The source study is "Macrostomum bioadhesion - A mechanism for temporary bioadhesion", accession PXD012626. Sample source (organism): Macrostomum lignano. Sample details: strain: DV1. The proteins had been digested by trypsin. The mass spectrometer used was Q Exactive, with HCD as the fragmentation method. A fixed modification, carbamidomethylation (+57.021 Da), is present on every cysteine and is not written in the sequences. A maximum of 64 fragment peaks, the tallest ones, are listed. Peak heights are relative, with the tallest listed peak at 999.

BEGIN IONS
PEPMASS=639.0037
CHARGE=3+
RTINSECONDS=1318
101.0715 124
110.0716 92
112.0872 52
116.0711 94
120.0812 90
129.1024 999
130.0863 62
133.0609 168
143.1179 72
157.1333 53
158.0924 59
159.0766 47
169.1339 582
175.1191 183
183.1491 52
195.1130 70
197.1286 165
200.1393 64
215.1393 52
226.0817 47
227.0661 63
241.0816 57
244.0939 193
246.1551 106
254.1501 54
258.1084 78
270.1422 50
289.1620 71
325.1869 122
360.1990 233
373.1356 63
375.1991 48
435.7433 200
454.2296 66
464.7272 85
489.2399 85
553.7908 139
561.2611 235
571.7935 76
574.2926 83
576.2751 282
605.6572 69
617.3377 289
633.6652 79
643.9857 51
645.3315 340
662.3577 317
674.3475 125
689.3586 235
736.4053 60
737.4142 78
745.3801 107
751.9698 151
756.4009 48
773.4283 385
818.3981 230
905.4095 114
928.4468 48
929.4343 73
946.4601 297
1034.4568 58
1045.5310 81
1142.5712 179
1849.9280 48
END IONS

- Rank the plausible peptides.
  RTAGSTAKPVQEISEAGGR
Probability correct: 0.99

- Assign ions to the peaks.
  175.1191 y1
289.1620 y3
360.1990 y4
489.2399 y5
576.2751 y6
689.3586 y7
818.3981 y8
946.4601 y9
1045.5310 y10
1142.5712 y11
571.7935 y11^2
574.2926 b6
645.3315 b7
773.4283 b8
435.7433 b9^2
158.0924 y1-NH3
928.4468 y9-H2O
929.4343 y9-NH3
464.7272 y9-H2O^2
662.3577 y13-H2O^2
756.4009 b8-NH3
617.3377 a7
169.1339 internal-PV-CO
197.1286 internal-PV
200.1393 internal-AK
258.1084 internal-QE
325.1869 internal-PVQ
454.2296 internal-PVQE
101.0715 imm(Q)
112.0872 imm(R-NH3)

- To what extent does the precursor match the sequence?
  Theory gives m/z 639.0046; the error is then -1.4 ppm.

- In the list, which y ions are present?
  y1, y3, y4, y5, y6, y7, y8, y9, y10 and y11.

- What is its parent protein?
  FABP domain-containing protein (A0A1I8IW94), residues 221 to 239; it is shared, with other genes numbering 1.